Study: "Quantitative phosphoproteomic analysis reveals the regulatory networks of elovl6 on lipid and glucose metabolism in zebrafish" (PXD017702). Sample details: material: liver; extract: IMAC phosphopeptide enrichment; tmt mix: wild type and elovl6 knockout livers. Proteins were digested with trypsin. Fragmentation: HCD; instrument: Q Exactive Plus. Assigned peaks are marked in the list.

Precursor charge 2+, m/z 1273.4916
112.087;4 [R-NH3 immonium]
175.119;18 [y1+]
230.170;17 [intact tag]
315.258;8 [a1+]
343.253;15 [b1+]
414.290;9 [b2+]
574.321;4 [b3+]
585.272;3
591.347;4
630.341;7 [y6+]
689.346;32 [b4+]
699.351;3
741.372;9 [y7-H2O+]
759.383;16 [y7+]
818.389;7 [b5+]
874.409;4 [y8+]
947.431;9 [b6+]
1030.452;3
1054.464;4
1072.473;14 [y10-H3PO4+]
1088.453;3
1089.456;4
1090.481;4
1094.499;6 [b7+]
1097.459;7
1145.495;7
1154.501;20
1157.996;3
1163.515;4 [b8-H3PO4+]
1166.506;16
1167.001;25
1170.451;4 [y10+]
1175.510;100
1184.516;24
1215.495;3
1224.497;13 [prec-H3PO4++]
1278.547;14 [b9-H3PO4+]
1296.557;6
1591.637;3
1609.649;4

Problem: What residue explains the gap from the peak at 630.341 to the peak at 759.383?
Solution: The residue matching the gap of 129.042 is glutamate (E), residue mass 129.043.

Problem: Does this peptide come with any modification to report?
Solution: Yes, it bears a TMT 6/10/11-plex tag on the N-terminus, carbamidomethylation on C3, phosphorylation on S8 and phosphorylation on S10.

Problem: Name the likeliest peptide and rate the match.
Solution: (+229.16)-IAC(+57.02)DEEFS(+79.97)DS(+79.97)EDEGQGGRR - high

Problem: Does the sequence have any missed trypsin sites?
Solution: Cleavage did not occur after R18; the total is 1.

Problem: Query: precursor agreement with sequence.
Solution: That is an error of +0.7 ppm, since the calculated m/z is 1273.4907.